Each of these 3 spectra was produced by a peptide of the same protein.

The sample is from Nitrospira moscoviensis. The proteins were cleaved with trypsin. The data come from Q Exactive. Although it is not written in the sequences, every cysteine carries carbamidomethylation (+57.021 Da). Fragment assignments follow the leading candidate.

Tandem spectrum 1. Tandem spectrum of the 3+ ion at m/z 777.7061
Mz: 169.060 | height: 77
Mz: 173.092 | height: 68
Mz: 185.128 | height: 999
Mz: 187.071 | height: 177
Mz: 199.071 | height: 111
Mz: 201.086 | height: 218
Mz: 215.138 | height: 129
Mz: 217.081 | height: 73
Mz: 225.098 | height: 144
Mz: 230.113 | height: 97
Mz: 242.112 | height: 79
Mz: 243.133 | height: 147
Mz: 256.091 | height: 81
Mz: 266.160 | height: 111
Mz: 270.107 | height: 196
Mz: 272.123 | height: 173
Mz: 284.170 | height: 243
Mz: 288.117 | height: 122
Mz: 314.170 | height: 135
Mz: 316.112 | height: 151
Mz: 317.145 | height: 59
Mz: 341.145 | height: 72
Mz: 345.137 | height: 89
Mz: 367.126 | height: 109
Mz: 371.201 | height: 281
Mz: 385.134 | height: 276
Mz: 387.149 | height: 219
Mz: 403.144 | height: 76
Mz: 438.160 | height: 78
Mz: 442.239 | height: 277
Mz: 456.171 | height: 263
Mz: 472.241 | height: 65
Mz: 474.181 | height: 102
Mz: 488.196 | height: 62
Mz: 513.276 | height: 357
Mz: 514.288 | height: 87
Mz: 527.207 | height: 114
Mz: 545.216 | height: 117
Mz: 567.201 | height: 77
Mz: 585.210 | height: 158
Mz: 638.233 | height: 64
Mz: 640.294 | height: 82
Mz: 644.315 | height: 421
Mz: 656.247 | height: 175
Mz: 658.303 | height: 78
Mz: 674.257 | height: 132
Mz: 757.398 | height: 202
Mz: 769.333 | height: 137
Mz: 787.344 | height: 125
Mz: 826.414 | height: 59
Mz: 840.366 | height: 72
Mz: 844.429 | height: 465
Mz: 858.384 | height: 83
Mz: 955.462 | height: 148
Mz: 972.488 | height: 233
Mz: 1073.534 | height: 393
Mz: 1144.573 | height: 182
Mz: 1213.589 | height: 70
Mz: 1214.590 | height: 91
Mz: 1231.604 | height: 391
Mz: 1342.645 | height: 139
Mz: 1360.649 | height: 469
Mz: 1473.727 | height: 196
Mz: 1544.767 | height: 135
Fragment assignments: y2 at 284.170 | y3 at 371.201 | y4 at 442.239 | y5 at 513.276 | y6 at 644.315 | y7 at 757.398 | y8 at 844.429 | y9 at 972.488 | y10 at 1073.534 | y11 at 1144.573 | y12 at 1231.604 | y13 at 1360.649 | y14 at 1473.727 | y15 at 1544.767 | b2 at 185.128 | b3 at 314.170 | b5 at 472.241 | b7 at 658.303 | b8 at 787.344 | b9 at 858.384 | y2-H2O at 266.160 | y8-H2O at 826.414 | y9-NH3 at 955.462 | y12-H2O at 1213.589 | y13-H2O at 1342.645 | b7-H2O at 640.294 | b8-H2O at 769.333 | b9-H2O at 840.366 | EG-H2O internal at 169.060 | AT internal at 173.092 | EG internal at 187.071 | TD-H2O internal at 199.071 | AE internal at 201.086 | LE-CO internal at 215.138 | TD internal at 217.081 | SH internal at 225.098 | TQ internal at 230.113 | LE internal at 243.133 | EGT-H2O internal at 270.107 | AEA internal at 272.123 | EGT internal at 288.117 | DAE internal at 316.112 | TQS internal at 317.145 | GTDA internal at 345.137 | DAEA internal at 387.149 | EGTD internal at 403.144 | y12-H2O+i at 1214.590
Putative IDs:
- ALEGTDAEAIESATQSLMAASHK, 99%

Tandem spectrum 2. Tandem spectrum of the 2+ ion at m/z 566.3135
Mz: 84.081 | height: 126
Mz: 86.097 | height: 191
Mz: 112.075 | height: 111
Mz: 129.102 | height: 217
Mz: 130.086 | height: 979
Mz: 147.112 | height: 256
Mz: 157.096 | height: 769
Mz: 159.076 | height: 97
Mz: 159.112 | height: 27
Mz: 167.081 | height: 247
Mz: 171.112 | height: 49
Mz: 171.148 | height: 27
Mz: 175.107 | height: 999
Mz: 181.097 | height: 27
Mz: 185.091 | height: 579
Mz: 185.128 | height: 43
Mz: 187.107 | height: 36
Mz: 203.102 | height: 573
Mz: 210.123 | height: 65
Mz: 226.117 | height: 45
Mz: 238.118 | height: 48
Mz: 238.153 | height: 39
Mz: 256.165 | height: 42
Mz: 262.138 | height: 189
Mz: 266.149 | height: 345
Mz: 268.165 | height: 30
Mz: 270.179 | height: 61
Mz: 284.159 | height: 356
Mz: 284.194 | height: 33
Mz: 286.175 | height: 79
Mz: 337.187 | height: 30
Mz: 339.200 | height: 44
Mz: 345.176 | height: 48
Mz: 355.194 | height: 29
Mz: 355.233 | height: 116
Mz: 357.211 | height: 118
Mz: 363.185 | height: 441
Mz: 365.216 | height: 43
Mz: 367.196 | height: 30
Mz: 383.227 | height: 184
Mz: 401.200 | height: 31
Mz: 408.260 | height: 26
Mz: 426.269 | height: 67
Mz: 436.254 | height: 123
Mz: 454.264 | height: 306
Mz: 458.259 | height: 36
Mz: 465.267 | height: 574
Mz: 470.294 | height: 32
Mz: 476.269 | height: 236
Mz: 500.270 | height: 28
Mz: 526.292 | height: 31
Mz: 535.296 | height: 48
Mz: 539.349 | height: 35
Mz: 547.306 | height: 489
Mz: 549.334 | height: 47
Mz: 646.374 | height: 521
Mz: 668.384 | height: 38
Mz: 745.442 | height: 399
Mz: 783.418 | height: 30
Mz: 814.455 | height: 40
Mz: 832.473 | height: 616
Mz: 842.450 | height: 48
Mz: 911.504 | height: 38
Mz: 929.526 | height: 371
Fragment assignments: y1 at 147.112 | y2 at 262.138 | y3 at 363.185 | y4 at 476.269 | y5 at 547.306 | y6 at 646.374 | y7 at 745.442 | y8 at 832.473 | y9 at 929.526 | y9(2+) at 465.267 | b2 at 203.102 | y1-H2O at 129.102 | y1-NH3 at 130.086 | y3-H2O at 345.176 | y4-H2O at 458.259 | y8-H2O at 814.455 | b2-H2O at 185.091 | a2 at 175.107 | SV-CO internal at 159.112 | VA internal at 171.112 | AI internal at 185.128 | SV internal at 187.107 | PSV-H2O internal at 266.149 | SVV-H2O internal at 268.165 | VVA internal at 270.179 | PSV internal at 284.159 | VAI internal at 284.194 | SVV internal at 286.175 | SVVA internal at 357.211 | PSVV internal at 383.227 | AITD internal at 401.200 | PSVVA internal at 454.264 | immonium K-NH3 at 84.081 | immonium L/I at 86.097
Putative IDs:
- TTPSVVAITDK, 99%

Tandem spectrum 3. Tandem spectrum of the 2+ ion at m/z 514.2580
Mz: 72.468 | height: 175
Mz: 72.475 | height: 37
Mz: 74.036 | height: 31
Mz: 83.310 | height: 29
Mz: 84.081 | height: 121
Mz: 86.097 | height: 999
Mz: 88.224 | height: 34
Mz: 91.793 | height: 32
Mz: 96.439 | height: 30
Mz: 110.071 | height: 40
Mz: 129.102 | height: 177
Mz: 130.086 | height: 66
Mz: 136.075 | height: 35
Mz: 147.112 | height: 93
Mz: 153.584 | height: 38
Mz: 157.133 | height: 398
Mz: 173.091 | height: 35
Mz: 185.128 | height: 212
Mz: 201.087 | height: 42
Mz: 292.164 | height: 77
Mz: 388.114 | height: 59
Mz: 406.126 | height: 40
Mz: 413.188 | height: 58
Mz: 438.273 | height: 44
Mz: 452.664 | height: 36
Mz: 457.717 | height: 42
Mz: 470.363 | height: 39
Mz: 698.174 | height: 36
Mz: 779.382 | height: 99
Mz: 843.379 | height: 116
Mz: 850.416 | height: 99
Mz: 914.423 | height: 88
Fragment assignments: y1 at 147.112 | y3 at 438.273 | y6 at 843.379 | y7 at 914.423 | y7(2+) at 457.717 | b2 at 185.128 | y1-H2O at 129.102 | y1-NH3 at 130.086 | y6-H2O(2+) at 413.188 | a2 at 157.133 | AE-CO internal at 173.091 | AE internal at 201.087 | YK internal at 292.164 | EEM[+15.9949]-H2O internal at 388.114 | EEM[+15.9949] internal at 406.126 | immonium K-NH3 at 84.081 | immonium L/I at 86.097 | immonium Y at 136.075
Putative IDs:
- LAEEM[+15.9949]YKK, 99%

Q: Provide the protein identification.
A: Chaperone protein DnaK (dnaK, A0A0K2GDF1).

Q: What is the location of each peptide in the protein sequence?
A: TTPSVVAITDK (35-45), ALEGTDAEAIESATQSLMAASHK (570-592), LAEEMYKK (593-600).

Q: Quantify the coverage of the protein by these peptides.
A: The coverage comes to 42 of 639 residues, or 7%.